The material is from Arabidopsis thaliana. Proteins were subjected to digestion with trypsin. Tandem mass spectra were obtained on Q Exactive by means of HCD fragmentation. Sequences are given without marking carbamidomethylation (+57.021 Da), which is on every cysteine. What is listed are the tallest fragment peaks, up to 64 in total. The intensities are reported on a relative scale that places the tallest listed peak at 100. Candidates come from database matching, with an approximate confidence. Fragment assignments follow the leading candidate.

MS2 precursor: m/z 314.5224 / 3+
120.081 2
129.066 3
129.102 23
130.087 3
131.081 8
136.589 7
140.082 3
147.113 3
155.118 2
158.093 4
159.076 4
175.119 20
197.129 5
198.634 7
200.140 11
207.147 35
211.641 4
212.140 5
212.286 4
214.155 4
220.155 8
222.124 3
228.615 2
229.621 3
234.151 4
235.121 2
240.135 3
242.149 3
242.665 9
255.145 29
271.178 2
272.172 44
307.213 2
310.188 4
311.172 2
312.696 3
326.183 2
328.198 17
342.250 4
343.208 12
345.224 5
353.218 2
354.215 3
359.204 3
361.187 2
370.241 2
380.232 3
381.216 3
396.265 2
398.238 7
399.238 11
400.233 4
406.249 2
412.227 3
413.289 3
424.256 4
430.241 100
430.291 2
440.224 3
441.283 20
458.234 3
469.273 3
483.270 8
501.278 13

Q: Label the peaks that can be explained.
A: 175.12 = y1; 272.17 = y2; 136.59 = y2²⁺; 343.21 = y3; 430.24 = y4; 501.28 = y5; 200.14 = b2; 328.20 = b3; 441.28 = b4; 158.09 = y1-NH3; 255.15 = y2-NH3; 326.18 = y3-NH3; 412.23 = y4-H2O; 483.27 = y5-H2O; 310.19 = b3-H2O; 311.17 = b3-NH3; 424.26 = b4-NH3; 212.14 = b4-H2O²⁺; 413.29 = a4; 131.08 = internal AS-CO; 159.08 = internal AS; 214.16 = internal QI-CO; 242.15 = internal QI

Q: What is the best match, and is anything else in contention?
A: {"AKQIASAPR": 0.99}

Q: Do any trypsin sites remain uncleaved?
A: 1, located after K2.

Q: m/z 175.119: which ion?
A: m/z 175.119 = y1; the last residue (R), charge 1+.

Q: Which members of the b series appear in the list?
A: b2, b3 and b4.

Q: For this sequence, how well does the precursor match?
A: The calculated m/z is 314.5224, so the error is 0.0 ppm.